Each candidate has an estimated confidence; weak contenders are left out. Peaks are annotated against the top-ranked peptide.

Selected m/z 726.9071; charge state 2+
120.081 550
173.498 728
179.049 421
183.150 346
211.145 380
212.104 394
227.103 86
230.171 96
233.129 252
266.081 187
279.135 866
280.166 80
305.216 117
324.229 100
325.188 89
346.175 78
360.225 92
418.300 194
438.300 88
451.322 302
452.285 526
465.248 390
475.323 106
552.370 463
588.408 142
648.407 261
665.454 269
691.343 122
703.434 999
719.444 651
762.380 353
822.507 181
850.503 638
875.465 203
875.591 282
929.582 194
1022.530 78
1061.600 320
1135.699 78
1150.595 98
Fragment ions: 279.135 y2 +PY, 418.300 b1 +[TMTpro]-L, 475.323 b2 +G, 588.408 b3 +L, 703.434 b4 +D, 850.503 b5 +F, 1061.600 b7 +PN, 822.507 a5, 325.188 int PNL, 120.081 F immonium, 305.216 tag ion
ID: [TMTpro]-LGLDFPNLPY
Probability: 99%
Formula: C64[13C]7H106N12[15N]2O18
Calculated monoisotopic mass: 1451.7985 Da
Mass error: +0.8 ppm
Bonds covered: 7 of 9
Precursor neutral mass: 1451.800 Da
Peptide ends: one end was not made by the enzyme
Residues whose order the peaks leave open: P6-N7, P9-Y10

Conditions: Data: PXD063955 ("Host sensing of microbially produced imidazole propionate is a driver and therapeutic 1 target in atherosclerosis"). The sample comes from Mus musculus. Proteins were subjected to digestion with trypsin. MS/MS on Orbitrap Fusion, fragmentation by HCD.